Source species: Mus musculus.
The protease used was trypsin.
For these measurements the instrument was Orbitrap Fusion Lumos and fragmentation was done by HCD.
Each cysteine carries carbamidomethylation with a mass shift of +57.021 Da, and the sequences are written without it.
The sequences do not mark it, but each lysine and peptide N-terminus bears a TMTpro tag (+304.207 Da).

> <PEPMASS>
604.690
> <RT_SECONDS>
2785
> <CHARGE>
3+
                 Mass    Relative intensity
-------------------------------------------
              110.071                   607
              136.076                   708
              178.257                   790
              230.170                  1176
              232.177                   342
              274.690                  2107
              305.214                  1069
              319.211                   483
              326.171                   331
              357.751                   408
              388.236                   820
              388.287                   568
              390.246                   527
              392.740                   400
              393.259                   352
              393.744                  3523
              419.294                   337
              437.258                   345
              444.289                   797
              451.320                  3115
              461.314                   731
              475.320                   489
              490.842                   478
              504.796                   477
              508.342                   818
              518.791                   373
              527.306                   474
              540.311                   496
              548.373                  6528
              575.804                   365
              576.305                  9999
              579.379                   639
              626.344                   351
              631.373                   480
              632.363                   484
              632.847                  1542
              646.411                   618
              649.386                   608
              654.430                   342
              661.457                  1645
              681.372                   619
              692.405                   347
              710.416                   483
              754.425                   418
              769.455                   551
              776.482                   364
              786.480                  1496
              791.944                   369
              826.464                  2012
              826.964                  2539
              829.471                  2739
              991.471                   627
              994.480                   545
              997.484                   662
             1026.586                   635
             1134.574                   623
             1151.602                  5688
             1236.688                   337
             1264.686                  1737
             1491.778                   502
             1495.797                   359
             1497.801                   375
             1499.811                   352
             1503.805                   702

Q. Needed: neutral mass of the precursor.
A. 1811.048 Da, calculated as (m/z − 1.00728) × 3.

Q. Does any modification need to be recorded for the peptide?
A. No modification to report.

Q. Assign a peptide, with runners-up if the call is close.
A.
1) RPIDSYDLPK [0.99]

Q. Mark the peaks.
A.
y(1)+ 451.320
y(2)+ 548.373
y(2)++ 274.690
y(3)+ 661.457
y(4)+ 776.482
y(6)+ 1026.586
b(1)+ 461.314
b(4)+ 786.480
b(4)++ 393.744
b(5)++ 437.258
b(6)++ 518.791
b(7)+ 1151.602
b(7)++ 576.305
b(8)+ 1264.686
b(8)++ 632.847
b(9)++ 681.372
y(8)-H2O+ 1236.688
b(3)-NH3+ 654.430
b(4)-NH3+ 769.455
b(7)-NH3+ 1134.574
internal PID 326.171
Imm-Y 136.076
tag ion 305.214